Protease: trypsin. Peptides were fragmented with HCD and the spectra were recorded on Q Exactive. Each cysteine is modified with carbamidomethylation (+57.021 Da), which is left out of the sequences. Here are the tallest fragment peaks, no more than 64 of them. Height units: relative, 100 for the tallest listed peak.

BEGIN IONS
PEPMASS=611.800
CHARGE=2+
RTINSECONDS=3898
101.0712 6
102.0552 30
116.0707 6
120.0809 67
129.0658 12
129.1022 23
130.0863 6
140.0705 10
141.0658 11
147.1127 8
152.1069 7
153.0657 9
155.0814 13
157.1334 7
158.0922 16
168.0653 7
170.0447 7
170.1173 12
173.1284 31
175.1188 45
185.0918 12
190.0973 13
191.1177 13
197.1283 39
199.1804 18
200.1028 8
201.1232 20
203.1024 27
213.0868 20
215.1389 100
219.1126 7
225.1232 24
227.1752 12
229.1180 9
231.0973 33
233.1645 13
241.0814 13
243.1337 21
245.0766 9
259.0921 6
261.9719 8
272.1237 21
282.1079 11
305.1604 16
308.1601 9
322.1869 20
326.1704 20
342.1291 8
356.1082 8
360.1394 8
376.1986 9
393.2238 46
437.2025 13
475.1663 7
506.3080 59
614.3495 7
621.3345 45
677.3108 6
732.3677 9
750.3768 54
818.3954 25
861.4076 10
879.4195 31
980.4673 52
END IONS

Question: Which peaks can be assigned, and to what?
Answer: {"a1": 102.0552, "F immonium": 120.0809, "y1-NH3": 158.0922, "y1": 175.1188, "int AF-CO": 191.1177, "int DI-CO": 201.1232, "int TE-CO": 203.1024, "int TE-H2O": 213.0868, "a2": 215.1389, "int AF": 219.1126, "b2-H2O": 225.1232, "int DI": 229.1180, "int TE": 231.0973, "int EE-H2O": 241.0814, "b2": 243.1337, "int ED": 245.0766, "int EE": 259.0921, "y2-NH3": 305.1604, "y2": 322.1869, "b3-H2O": 326.1704, "int TEE-H2O": 342.1291, "int TEE": 360.1394, "y3-NH3": 376.1986, "y3": 393.2238, "int TEED": 475.1663, "y4": 506.3080, "y5": 621.3345, "y6-H2O": 732.3677, "y6": 750.3768, "y7-H2O": 861.4076, "y7": 879.4195, "y8": 980.4673}

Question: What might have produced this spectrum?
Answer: ELTEEDIAFR
Est. probability: 0.99

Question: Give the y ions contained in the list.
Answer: y1, y2, y3, y4, y5, y6, y7 and y8.

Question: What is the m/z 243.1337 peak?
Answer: m/z 243.1337 is due to b2, that is, the first 2 residues (EL), charge 1+.

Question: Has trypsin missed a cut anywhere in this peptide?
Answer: None present.

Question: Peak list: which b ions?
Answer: b2.